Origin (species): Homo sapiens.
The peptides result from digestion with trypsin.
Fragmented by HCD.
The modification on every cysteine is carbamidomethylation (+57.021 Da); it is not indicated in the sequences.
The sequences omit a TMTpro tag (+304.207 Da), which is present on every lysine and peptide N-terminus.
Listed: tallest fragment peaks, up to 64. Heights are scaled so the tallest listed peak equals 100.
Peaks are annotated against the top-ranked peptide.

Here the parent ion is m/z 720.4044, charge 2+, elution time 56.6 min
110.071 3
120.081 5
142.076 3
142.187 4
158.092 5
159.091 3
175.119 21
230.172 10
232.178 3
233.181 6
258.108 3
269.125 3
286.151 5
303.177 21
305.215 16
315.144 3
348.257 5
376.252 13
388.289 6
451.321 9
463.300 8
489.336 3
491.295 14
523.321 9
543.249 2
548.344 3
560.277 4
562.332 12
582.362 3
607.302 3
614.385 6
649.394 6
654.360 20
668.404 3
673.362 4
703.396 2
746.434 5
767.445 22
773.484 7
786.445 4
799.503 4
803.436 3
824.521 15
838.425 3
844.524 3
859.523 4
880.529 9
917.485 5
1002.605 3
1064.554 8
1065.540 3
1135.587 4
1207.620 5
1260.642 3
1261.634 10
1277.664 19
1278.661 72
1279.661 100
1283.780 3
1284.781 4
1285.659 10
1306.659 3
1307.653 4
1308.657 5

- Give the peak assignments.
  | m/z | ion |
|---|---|
| 175.119 | y1 +R |
| 303.177 | y2 +Q |
| 560.277 | y4 +QE |
| 673.362 | y5 +I |
| 786.445 | y6 +I |
| 917.485 | y7 +M |
| 1064.554 | y8 +F |
| 376.252 | b1 +A |
| 523.321 | b2 +F |
| 654.360 | b3 +M |
| 767.445 | b4 +I |
| 880.529 | b5 +I |
| 158.092 | y1-NH3 |
| 286.151 | y2-NH3 |
| 543.249 | y4-NH3 |
| 348.257 | a1 |
| 120.081 | imm F |
| 305.215 | tag ion |

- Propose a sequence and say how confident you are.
  AFMIIQEQR (99%)